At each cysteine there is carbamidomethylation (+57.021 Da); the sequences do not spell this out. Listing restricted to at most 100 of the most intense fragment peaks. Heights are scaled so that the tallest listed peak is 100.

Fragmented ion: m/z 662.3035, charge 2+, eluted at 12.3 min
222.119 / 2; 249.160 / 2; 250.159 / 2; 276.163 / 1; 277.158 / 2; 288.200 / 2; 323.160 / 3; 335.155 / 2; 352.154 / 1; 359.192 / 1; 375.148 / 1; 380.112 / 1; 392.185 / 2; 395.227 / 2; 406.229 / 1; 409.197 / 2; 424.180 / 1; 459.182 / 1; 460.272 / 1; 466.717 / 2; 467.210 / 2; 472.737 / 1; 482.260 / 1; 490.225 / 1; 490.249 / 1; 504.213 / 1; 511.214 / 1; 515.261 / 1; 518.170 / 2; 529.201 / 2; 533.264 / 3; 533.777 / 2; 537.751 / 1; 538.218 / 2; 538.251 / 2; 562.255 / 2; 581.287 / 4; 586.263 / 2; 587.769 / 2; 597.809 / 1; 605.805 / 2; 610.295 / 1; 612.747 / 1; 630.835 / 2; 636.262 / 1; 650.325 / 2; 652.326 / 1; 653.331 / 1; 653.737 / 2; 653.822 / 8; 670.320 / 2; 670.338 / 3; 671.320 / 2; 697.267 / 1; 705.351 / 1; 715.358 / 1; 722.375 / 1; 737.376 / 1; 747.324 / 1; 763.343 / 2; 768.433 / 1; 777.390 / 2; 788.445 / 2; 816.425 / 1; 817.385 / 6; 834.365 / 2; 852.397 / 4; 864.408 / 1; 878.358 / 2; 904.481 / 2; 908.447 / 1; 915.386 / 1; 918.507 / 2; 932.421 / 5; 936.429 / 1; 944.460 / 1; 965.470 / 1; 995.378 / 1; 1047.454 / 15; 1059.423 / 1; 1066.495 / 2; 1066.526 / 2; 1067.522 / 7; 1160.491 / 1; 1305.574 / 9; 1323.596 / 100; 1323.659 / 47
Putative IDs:
- YLDDFHEQTR, probability 90%
Modifications: none
Elemental formula: C58H82N16O20
Calculated monoisotopic mass: 1322.5891 Da
Explained intensity: 44%
Backbone bonds with an ion: 6 of 9
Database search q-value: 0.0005
Stretches of unproven order: Y1-L2, E7-Q8, T9-R10
Peak assignments: a2+ (249.160), y2+ (276.163), b2+ (277.158), b3+ (392.185), y6++ (409.197), y7++ (466.717), y4-H2O+ (515.261), y4+ (533.264), b5-H2O+ (636.262), y5-H2O+ (652.326), y5+ (670.320), y6+ (817.385), y7-NH3+ (915.386), y7+ (932.421), y8+ (1047.454), parent+ (1323.596)

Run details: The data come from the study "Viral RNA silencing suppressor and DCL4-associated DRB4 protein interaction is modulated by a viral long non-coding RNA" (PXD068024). Taxon: Nicotiana benthamiana. Conditions of this sample: material: leaf; treatment: TurboID-EYFP-p14 (bait); extract: streptavidin enrichment of biotinylated proteins; dose: 200 µM biotin; time: 40 h post-infiltration plus 6 h biotin; method: timsTOF Pro 2, DDA. The digest was prepared with trypsin.